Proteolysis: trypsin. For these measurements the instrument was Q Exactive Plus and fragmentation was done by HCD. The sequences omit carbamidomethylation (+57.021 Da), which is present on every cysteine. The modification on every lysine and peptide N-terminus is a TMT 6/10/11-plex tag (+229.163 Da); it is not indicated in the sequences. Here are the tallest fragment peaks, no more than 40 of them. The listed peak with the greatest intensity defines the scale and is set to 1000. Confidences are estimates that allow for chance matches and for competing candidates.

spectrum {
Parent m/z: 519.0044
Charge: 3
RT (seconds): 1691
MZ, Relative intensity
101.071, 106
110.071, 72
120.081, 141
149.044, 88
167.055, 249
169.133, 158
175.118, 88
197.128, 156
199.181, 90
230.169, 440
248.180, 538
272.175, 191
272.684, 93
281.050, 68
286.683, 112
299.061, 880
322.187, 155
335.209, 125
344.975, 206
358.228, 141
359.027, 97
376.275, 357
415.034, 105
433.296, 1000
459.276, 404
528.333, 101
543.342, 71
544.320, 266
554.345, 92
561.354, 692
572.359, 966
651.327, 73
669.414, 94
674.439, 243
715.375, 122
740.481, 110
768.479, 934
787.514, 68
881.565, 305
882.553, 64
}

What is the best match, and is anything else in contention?
QTIPVLLQGK
Confidence: 0.99

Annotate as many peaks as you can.
376.275 is y1 +K, 433.296 is y2 +G, 561.354 is y3 +Q, 674.439 is y4 +L, 358.228 is b1 +Q, 459.276 is b2 +T, 572.359 is b3 +I, 669.414 is b4 +P, 768.479 is b5 +V, 881.565 is b6 +L, 543.342 is y3-H2O, 554.345 is b3-H2O, 740.481 is a5, 169.133 is internal PV-CO, 197.128 is internal PV, 101.071 is imm Q, 230.169 is tag ion

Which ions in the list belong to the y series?
y1, y2, y3 and y4.

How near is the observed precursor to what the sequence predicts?
Theoretical m/z = 519.0043, thus error = +0.2 ppm.

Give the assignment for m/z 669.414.
m/z 669.414 corresponds to b4, i.e. the first 4 residues (QTIP), charge 1+.